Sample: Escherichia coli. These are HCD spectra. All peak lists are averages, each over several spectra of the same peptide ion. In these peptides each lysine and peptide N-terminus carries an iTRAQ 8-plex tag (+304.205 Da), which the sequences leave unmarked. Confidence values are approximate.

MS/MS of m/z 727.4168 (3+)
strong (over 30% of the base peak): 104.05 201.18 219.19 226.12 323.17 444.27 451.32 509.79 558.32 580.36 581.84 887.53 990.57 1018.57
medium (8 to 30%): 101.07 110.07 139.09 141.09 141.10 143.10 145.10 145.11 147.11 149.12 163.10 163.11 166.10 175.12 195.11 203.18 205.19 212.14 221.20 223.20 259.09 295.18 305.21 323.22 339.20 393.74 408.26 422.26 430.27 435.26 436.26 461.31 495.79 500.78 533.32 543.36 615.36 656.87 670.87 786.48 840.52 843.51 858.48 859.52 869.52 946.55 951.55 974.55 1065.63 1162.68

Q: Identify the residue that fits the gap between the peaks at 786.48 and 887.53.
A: The peaks are 101.05 apart, matching threonine (T) with residue mass 101.05.

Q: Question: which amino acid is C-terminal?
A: Lysine (K)

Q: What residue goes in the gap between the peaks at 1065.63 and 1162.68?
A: The difference is 97.05, which corresponds to proline (P), residue mass 97.05.

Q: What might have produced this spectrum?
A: RVPETMPPQLFEK (prob. 0.99)

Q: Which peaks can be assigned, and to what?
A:
- 1018.57: b6+
- 990.57: a6+
- 581.84: y7++
- 451.32: y1+
- 509.79: b6++
- 444.27: b5++
- 323.17: internal-PPQ
- 104.05: imm. M
- 226.12: internal-PQ
- 558.32: b7++
- 580.36: y2+
- 887.53: b5+
- 1065.63: y6+
- 840.52: y4+
- 305.21: whole tag
- 670.87: b9++
- 101.07: imm. Q
- 393.74: b4++
- 869.52: b5-H2O+
- 436.26: internal-PPQL
- 533.32: y6++
- 786.48: b4+
- 195.11: internal-PP
- 435.26: b5-H2O++
- 461.31: b1+
- 1162.68: y7+
- 339.20: internal-PQL
- 500.78: b6-H2O++
- 543.36: b2-NH3+
- 859.52: a5+
- 951.55: y5-NH3+

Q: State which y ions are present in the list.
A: y1, y2, y4, y6 and y7.

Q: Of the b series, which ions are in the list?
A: b1, b4, b5, b6, b7 and b9.

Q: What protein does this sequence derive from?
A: NAD(P)H dehydrogenase (quinone) (wrbA, P0A8G6), residues 38 to 50.

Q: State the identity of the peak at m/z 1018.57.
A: m/z: 1018.57 | Ion: b6+ | Description: the first 6 residues (RVPETM), charge 1+